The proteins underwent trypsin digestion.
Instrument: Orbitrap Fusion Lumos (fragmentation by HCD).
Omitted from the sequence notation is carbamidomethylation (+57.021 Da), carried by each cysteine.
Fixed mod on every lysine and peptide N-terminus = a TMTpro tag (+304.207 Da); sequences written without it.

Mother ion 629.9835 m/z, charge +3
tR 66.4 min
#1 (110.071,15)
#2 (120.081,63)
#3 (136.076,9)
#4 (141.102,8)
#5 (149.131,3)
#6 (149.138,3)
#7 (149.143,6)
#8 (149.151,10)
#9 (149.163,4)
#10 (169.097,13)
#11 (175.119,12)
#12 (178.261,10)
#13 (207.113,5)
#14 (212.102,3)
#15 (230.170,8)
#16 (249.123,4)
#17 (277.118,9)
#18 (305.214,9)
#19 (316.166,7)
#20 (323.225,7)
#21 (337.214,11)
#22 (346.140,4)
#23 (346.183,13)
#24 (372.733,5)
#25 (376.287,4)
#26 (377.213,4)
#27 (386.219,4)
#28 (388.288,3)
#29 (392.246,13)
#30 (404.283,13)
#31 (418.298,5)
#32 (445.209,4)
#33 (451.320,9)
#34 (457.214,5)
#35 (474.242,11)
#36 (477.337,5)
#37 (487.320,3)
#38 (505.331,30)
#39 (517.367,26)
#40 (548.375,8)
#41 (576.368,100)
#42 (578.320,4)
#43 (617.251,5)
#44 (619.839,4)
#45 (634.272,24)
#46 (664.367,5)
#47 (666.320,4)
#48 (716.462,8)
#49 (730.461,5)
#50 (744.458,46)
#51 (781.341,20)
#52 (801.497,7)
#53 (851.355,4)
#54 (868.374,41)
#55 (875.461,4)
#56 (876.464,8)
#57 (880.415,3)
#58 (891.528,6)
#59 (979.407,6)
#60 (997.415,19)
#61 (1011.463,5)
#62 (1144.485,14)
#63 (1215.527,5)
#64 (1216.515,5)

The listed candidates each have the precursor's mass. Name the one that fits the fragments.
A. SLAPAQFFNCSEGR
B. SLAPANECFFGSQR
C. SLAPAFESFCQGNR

SLAPAFESFCQGNR, labeled C. b and y ions matched in the spectrum: 7 for A, 7 for B and 14 for C.

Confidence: 99%
Explained peaks:
576.368,b3+
120.081,F immonium
744.458,b5+
868.374,y7+
505.331,b2+
634.272,y5+
781.341,y6+
997.415,y8+
1144.485,y9+
346.183,y3+
169.097,internal-AP
392.246,b1+
175.119,y1+
474.242,y4+
305.214,tag ion
277.118,internal-FE
716.462,a5+
141.102,internal-AP-CO
548.375,a3+
316.166,internal-PAF
891.528,b6+
979.407,y8-H2O+
1215.527,y10+
457.214,y4-NH3+
477.337,a2+
617.251,y5-NH3+
249.123,internal-FE-CO
445.209,internal-PAFE
851.355,y7-NH3+
487.320,b2-H2O+